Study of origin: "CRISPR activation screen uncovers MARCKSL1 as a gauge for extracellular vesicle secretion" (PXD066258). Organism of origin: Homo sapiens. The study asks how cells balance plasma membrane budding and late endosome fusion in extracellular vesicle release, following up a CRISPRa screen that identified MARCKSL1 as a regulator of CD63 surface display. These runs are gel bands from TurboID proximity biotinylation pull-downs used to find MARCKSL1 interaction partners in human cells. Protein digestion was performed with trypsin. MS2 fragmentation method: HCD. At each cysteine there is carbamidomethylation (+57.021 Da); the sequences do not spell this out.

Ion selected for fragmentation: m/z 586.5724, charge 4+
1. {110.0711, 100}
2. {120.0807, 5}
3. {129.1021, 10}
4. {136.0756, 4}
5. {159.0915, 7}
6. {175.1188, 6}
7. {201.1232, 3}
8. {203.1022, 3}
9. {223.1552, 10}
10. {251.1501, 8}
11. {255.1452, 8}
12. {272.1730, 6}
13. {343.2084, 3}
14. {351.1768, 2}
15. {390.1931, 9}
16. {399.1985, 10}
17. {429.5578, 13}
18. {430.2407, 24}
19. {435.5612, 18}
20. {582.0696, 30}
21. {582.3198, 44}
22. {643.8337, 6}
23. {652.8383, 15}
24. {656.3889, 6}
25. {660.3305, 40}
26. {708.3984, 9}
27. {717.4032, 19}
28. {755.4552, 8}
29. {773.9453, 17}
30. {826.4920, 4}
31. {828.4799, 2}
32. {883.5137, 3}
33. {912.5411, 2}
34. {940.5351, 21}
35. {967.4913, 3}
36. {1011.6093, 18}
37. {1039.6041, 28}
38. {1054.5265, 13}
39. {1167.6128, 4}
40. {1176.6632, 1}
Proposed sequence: WLRVTVAGGVHISGLHTESAPR
How sure: very high
Mods: none | Cleavages seen: 16 of 21 | Order taken from the database: W1-T5, T17-E18
Labelled peaks: {"110.0711": "imm. H", "582.3198": "p-NH3++++", "660.3305": "y(6)", "582.0696": "p-H2O++++", "1039.6041": "b(10)", "430.2407": "y(4)", "940.5351": "b(9)", "717.4032": "b(14)++", "1011.6093": "a(10)", "435.5612": "y(12)+++", "773.9453": "b(15)++", "652.8383": "y(12)++", "1054.5265": "y(10)", "399.1985": "y(7)++", "223.1552": "int HI-CO", "390.1931": "y(7)-H2O++", "708.3984": "b(14)-H2O++", "755.4552": "b(6)", "251.1501": "int HI", "255.1452": "y(2)-NH3", "159.0915": "imm. W", "272.1730": "y(2)", "643.8337": "y(12)-H2O++", "175.1188": "y(1)", "656.3889": "b(5)", "826.4920": "b(7)", "1167.6128": "y(11)", "201.1232": "int VT", "883.5137": "b(8)", "967.4913": "y(9)", "343.2084": "y(3)", "351.1768": "int GGVH", "912.5411": "a(9)", "1176.6632": "b(11)"}